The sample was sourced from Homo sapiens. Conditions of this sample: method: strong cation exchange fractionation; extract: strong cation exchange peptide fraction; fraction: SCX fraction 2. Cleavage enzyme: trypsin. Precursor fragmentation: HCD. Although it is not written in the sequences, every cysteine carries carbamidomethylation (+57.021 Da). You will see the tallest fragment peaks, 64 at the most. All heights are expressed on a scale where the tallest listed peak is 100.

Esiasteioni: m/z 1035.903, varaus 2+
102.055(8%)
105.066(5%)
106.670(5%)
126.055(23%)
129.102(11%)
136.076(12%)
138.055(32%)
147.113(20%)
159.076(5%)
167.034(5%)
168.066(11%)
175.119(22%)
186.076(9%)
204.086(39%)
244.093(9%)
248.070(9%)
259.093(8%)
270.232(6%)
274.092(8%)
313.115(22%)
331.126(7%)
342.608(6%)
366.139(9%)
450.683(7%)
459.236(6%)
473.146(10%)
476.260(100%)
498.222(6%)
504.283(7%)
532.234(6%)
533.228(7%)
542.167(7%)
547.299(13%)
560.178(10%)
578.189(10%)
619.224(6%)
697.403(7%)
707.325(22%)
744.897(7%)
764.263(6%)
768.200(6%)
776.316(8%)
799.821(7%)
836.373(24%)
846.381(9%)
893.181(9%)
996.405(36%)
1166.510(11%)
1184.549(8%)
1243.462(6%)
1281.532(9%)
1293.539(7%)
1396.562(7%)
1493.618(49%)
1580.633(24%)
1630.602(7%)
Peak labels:
y4: 476.260
y13: 1493.618
y8: 996.405
y14: 1580.633
y7: 836.373
y6: 707.325
y1: 175.119
b4-H2O: 313.115
y5: 547.299
y10: 1166.510
b6: 578.189
b5-H2O: 473.146
b6-H2O: 560.178
y11: 1281.532
internal SC: 248.070
b3: 244.093
immonium E: 102.055
b4: 331.126
y12: 1396.562
y4-NH3: 459.236
internal PDDGI: 498.222
internal AS: 159.076
Proposed sequence: N(deam)GASCSPDDGICECAPGFR
Match probability: 99%
Formula: C81H123N25O33S3; Bonds covered: 13 of 18; From protein: Multiple epidermal growth factor-like domains protein 10 (MEGF10, Q96KG7); Location: 589-607; Observed mass: 2069.791 Da